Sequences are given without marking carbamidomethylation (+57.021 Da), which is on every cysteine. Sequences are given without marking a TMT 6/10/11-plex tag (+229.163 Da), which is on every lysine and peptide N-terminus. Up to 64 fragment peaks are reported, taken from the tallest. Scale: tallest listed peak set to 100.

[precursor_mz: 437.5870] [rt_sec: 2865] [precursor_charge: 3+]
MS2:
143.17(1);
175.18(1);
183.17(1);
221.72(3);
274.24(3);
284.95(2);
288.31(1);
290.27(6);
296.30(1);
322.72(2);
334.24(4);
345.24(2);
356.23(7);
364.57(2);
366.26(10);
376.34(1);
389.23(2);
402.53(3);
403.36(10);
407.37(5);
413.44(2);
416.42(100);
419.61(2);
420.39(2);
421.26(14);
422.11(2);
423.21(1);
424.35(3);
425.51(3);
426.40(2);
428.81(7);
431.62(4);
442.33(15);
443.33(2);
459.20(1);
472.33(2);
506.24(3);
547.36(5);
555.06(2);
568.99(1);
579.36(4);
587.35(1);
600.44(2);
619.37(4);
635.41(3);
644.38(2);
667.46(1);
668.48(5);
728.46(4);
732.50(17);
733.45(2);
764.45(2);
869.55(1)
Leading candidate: M[+15.9949]ELLHPLGR (very strong)
PTMs: oxidation on M1
Mass error: +0.9 ppm
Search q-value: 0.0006
From protein: Methylmalonyl-CoA epimerase, mitochondrial (MCEE, Q96PE7)
Protein positions: 96-104
Organism: Homo sapiens
Residues the ladder does not order: M1-E2, L7-R9
Peak assignments: 732.50 is b4, 442.33 is y4, 403.36 is y7++, 290.27 is y5++, 579.36 is y5, 619.37 is b3, 506.24 is b2, 221.72 is y4++, 345.24 is y3, 733.45 is b4 isotope, 443.33 is y4 isotope, 869.55 is b5

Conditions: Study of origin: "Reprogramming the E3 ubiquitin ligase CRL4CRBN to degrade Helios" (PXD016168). The material is from Homo sapiens. The sample: run type: fraction series; strain: Jurkat; material: cells; health: T-cell acute lymphoblastic leukemia cell line; time: 4 hours; tmt channels: vehicle (DMSO) x3, ALV1 1 µM, ALV2 1 µM; fraction: 22. Peptides were generated by digestion with trypsin. MS2 spectra: CID, acquired on Orbitrap Fusion Lumos. Fragment m/z values are accurate only to about 0.5.